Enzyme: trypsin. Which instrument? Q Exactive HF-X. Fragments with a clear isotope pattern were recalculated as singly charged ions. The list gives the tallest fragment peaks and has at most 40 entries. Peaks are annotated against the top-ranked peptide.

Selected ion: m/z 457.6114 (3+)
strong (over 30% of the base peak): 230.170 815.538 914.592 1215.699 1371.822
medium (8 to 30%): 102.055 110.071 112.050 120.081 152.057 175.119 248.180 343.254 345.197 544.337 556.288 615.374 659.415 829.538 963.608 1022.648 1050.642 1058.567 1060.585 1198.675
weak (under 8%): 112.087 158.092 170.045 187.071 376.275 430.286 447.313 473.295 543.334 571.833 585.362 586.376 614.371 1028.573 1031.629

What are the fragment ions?
175.12: y1, 556.29: y4, 1028.57: y6, 343.25: b1, 815.54: b3, 158.09: y1-NH3, 473.30: b4-NH3(2+), 1031.63: b5-H2O, 112.09: R-NH3 immonium, 120.08: F immonium, 230.17: cleaved tag

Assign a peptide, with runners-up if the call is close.
[TMT6plex]-LK[TMT6plex]DFSFR - 0.85

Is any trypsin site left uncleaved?
The count is 1, after K2.

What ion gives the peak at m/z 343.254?
The annotation at m/z 343.254 is b1, which stands for the first residue (L), charge 1+.

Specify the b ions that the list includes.
b1 and b3.

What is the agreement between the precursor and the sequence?
The mass error is 0.0 ppm, as the calculated m/z is 457.6114.